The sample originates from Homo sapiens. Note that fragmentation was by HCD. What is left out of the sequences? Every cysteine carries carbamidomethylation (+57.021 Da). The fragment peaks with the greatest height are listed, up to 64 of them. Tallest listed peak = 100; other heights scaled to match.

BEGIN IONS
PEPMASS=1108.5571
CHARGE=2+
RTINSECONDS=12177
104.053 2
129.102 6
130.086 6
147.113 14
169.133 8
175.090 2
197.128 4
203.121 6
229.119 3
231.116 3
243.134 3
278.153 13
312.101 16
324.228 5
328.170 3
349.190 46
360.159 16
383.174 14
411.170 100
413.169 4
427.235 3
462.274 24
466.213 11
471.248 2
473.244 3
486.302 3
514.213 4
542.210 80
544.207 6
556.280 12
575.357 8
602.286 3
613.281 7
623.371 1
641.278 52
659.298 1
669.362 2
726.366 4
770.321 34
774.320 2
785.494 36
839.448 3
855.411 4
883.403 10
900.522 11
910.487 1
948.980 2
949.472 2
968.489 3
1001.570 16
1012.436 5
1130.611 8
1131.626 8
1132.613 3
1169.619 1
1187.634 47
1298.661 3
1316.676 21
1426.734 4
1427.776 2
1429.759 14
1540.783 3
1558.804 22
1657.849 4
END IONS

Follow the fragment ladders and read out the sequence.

Precursor at m/z 1108.5571 and 2+, hence neutral mass 2215.100 Da.

y ladder (C-terminus first), start = water + proton (19.018):
y1 147.113: +128.095 = K
y2 278.153: +131.040 = M
y3 349.190: +71.037 = A
y4 462.274: +113.084 = L/I
y5 575.357: +113.083 = L/I
y7 785.494: +210.137 = a gap consistent with L/I + P
y8 900.522: +115.028 = D
y9 1001.570: +101.048 = T
y10 1130.611: +129.041 = E
y11 1187.634: +57.023 = G
y12 1316.676: +129.042 = E
y13 1429.759: +113.083 = L/I
y14 1558.804: +129.045 = E
Final y -> MH+: 657.30 = a stretch that the mass alone does not identify

Partial sequence: [657.30 Da]ELEGETD[210.137 Da]LLAMK. I and L are not distinguished.

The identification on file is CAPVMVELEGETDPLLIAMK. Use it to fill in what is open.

Gap 657.30 -> C(+57.02)APVMV (657.298)
Gap 210.137 -> PL (210.137)
Peptide mass: 2215.094 Da (calculated).

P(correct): 99%
Fragment matches: y1 147.113 | y2 278.153 | y3 349.190 | y4 462.274 | y5 575.357 | y7 785.494 | y8 900.522 | y9 1001.570 | y10 1130.611 | y11 1187.634 | y12 1316.676 | y13 1429.759 | y14 1558.804 | y1-H2O 129.102 | y1-NH3 130.086 | y11-H2O 1169.619 | y12-H2O 1298.661 | y14-H2O 1540.783 | internal PLL 324.228 | internal PVM 328.170 | internal MVE 360.159 | internal PVMV 427.235 | internal VELE 471.248 | internal MVEL 473.244 | internal PVMVE 556.280 | internal PVMVEL 669.362 | immonium M 104.053